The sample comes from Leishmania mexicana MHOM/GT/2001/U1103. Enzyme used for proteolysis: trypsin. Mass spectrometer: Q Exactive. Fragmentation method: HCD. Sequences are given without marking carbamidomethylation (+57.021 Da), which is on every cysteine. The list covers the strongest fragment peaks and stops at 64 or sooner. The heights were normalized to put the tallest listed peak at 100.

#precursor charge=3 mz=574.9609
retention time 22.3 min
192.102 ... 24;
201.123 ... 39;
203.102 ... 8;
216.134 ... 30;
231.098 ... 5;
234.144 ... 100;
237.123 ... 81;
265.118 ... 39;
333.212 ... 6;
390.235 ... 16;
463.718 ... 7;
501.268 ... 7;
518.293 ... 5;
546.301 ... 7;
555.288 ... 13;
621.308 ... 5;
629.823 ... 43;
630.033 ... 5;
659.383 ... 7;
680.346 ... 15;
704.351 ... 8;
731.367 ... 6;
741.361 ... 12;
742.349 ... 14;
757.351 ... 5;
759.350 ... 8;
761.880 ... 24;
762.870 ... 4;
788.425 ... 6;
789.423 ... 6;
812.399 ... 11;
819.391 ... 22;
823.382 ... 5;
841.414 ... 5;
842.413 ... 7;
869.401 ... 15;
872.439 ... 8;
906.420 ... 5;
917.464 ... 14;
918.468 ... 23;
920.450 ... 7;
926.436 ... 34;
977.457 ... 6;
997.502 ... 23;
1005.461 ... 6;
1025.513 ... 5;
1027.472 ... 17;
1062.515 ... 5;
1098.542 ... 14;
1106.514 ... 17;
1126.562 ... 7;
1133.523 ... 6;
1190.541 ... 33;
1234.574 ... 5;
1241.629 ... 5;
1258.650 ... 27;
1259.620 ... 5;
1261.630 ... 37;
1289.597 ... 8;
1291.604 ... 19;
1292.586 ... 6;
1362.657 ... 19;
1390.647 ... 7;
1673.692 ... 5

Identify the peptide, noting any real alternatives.
  VTYTPVRSDGEQGVSK, 99%

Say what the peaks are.
201.12 b2
216.13 y2-H2O
234.14 y2
333.21 y3
390.24 y4
501.27 y5-NH3
518.29 y5
555.29 PVRSD internal
621.31 y12-NH3^2
629.82 y12^2
680.35 y13^2
704.35 y7
761.88 y14^2
812.40 y15^2
819.39 y8
906.42 y9
1062.52 y10
1241.63 y12-NH3
1258.65 y12
1362.66 a13
1390.65 b13
Probable co-eluting peptide: TQEEINSAVR (2+), giving y5 546.30, y6 659.38, y7 788.43, y8 917.46